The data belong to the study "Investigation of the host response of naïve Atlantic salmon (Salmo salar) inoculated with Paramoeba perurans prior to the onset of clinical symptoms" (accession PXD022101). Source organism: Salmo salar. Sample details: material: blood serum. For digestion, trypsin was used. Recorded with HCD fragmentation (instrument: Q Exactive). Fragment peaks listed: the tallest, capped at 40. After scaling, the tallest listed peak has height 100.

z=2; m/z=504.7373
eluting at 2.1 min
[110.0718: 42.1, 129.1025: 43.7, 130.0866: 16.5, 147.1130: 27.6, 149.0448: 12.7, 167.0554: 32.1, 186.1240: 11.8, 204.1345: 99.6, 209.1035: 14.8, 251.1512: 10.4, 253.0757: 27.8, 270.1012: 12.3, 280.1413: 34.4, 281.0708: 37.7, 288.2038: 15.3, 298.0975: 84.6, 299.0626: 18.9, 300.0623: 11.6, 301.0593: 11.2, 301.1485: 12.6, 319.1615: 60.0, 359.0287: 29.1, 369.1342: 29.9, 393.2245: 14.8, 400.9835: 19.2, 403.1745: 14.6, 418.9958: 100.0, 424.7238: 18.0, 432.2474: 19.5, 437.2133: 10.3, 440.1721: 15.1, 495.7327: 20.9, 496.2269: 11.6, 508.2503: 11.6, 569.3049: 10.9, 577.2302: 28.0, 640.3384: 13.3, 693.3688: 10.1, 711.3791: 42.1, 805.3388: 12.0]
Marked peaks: {"immonium H": 110.0718, "y(1)-H2O": 129.1025, "y(1)-NH3": 130.0866, "y(1)": 147.1130, "y(2)-H2O": 186.1240, "y(2)": 204.1345, "int(HA)": 209.1035, "int(HL)": 251.1512, "a(2)": 270.1012, "int(HAA)": 280.1413, "b(2)": 298.0975, "y(3)-H2O": 301.1485, "y(3)": 319.1615, "b(3)": 369.1342, "int(AAHL)": 393.2245, "b(7) 2+": 403.1745, "y(8) 2+": 424.7238, "y(4)": 432.2474, "int(AHLN[Deamidated])": 437.2133, "b(4)": 440.1721, "prec-H2O 2+": 495.7327, "prec-NH3 2+": 496.2269, "y(5)": 569.3049, "b(5)": 577.2302, "y(6)": 640.3384, "y(7)": 711.3791, "b(7)": 805.3388}
ID: C[Carbamidomethyl]HAAHLN[Deamidated]GK, 0.99
Modifications: carbamidomethylation on C1 and deamidation on N7
Calculated monoisotopic mass: 1007.4607 Da
Mass error: -0.6 ppm
Explained intensity: 68%
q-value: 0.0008
Observed mass: 1007.460 Da